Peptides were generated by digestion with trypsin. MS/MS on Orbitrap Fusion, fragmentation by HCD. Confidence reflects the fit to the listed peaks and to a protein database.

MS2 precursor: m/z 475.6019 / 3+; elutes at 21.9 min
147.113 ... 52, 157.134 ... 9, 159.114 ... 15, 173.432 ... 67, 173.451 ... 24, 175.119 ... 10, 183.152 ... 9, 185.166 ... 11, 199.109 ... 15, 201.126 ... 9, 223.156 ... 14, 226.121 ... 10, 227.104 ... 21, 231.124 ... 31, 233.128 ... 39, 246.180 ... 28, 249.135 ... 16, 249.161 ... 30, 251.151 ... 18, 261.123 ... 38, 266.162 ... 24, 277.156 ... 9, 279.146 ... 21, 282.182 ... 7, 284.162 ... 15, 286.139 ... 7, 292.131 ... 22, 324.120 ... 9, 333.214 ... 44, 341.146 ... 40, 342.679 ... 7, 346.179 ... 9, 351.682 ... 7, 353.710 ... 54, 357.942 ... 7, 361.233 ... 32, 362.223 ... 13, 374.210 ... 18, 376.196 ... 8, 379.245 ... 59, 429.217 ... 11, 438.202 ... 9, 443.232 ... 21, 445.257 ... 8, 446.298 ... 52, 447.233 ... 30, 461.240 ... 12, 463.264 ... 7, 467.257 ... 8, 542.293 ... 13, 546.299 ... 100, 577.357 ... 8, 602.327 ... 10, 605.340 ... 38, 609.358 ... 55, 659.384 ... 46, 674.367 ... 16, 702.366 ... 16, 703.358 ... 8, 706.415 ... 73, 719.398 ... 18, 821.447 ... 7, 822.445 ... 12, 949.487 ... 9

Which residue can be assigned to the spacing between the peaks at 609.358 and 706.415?
Subtraction gives 97.057, which matches the residue mass of proline (P) (97.053).

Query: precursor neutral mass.
Neutral mass = 3 × (m/z − 1.00728) = 1423.784 Da.

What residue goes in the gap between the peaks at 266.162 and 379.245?
Gap of 113.083 observed, consistent with residue mass 113.084 for leucine or isoleucine (L/I).

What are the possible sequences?
1) KHIPENPYISVK 99%

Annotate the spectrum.
y1 147.113
y2 246.180
b2-NH3 249.135
b2 266.162
y3 333.214
internal PEN 341.146
b6-NH3(2+) 351.682
y6(2+) 353.710
b3-H2O 361.233
b3-NH3 362.223
internal PYI 374.210
b3 379.245
y4 446.298
internal PYIS 461.240
b5 605.340
y5 609.358
b6-NH3 702.366
y6 706.415
y8 949.487

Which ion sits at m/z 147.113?
At m/z 147.113 the ion is y1, which denotes the last residue (K), charge 1+.

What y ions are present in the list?
y1, y2, y3, y4, y5, y6 and y8.